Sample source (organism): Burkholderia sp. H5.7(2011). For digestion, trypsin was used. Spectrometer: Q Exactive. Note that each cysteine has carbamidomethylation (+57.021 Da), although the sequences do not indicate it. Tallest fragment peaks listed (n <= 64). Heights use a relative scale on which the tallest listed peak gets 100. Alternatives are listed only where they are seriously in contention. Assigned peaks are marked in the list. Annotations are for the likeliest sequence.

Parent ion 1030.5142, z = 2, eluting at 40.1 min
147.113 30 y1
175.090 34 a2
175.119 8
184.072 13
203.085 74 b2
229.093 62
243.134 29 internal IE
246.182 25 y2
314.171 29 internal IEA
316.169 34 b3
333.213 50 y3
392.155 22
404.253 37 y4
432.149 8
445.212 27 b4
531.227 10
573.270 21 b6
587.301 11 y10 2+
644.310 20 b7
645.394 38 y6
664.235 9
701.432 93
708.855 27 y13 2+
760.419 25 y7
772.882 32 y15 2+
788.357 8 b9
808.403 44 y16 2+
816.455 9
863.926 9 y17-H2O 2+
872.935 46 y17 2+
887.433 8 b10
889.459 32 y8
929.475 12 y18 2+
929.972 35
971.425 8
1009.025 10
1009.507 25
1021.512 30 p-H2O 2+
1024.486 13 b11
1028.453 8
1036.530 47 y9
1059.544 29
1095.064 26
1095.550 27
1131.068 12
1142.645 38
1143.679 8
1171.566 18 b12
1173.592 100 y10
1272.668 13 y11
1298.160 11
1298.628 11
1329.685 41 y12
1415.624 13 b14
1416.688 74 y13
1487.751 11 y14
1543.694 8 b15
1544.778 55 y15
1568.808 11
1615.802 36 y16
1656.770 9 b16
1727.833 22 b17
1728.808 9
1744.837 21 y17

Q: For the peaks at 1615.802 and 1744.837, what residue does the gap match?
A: Here the gap is 129.035, a match for glutamate (E) with its residue mass of 129.043.

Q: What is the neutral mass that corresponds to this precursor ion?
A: (m/z − 1.00728) × 2 = 2059.014 Da.

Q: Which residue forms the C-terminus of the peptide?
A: Lysine, symbol K.

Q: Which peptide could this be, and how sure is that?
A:
1. AMIEAGASGVHFEDQLASVK	very high, 99%